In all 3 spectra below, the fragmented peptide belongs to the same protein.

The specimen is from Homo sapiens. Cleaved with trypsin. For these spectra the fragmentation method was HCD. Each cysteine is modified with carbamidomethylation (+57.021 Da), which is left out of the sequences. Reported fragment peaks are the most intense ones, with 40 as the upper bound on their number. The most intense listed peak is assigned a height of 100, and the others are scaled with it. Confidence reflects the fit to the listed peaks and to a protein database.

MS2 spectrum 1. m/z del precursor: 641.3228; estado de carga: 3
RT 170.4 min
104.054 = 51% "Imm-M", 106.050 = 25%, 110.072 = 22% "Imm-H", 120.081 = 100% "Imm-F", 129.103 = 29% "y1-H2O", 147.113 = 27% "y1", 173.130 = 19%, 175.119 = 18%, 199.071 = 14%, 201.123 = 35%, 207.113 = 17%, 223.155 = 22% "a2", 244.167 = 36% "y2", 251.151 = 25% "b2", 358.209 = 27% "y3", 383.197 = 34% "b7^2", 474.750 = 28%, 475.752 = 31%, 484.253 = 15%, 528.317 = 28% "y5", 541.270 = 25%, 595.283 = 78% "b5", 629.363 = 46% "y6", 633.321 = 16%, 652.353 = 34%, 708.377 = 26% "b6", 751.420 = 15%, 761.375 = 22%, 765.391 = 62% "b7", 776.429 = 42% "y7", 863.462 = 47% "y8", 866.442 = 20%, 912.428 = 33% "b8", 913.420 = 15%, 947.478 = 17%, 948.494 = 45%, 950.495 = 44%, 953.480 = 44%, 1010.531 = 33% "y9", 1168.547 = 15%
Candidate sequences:
- HITDQIGM[+15.9949]FSFTGLNPK [firm, 99%]

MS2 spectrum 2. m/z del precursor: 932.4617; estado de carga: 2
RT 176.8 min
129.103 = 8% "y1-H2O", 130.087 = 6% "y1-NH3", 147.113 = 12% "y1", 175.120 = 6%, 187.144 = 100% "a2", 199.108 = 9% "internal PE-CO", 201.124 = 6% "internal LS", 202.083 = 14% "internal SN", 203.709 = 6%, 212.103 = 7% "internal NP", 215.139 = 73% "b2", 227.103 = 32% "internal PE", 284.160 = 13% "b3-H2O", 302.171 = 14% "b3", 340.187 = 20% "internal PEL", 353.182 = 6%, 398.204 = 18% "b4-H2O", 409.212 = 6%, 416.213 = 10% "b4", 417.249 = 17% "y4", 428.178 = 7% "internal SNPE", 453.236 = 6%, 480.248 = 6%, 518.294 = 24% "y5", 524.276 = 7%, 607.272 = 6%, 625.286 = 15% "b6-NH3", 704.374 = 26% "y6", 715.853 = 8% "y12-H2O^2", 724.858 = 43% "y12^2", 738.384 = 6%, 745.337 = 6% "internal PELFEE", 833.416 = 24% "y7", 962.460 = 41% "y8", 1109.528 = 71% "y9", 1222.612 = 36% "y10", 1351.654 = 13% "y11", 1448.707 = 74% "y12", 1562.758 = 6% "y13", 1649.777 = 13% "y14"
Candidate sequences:
- TLSNPELFEEWTGNVK [firm, 99%]

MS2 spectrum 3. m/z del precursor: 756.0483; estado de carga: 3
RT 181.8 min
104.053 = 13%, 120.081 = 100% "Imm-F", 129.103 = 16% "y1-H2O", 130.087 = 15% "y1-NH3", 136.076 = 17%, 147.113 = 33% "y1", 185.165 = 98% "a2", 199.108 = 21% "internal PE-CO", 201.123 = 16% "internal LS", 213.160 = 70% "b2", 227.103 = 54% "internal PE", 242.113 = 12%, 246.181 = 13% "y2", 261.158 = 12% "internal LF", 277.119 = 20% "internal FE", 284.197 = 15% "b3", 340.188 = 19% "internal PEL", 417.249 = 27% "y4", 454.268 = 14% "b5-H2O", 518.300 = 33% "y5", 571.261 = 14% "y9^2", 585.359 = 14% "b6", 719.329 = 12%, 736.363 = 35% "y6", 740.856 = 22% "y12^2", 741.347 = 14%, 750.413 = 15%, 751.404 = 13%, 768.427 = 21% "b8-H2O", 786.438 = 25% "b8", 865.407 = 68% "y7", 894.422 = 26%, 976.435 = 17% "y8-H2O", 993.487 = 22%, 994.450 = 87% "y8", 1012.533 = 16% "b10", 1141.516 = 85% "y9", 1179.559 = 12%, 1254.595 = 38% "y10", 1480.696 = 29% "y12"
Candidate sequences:
- IVASTLSNPELFEEW[+31.9898]TGNVK [good, 90%]

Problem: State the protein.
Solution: Aspartate aminotransferase, cytoplasmic (GOT1, P17174).

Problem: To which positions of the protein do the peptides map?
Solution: IVASTLSNPELFEEWTGNVK (306-325), TLSNPELFEEWTGNVK (310-325), HITDQIGMFSFTGLNPK (353-369).

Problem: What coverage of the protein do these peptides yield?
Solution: The covered part amounts to 37 of 413 residues (9%).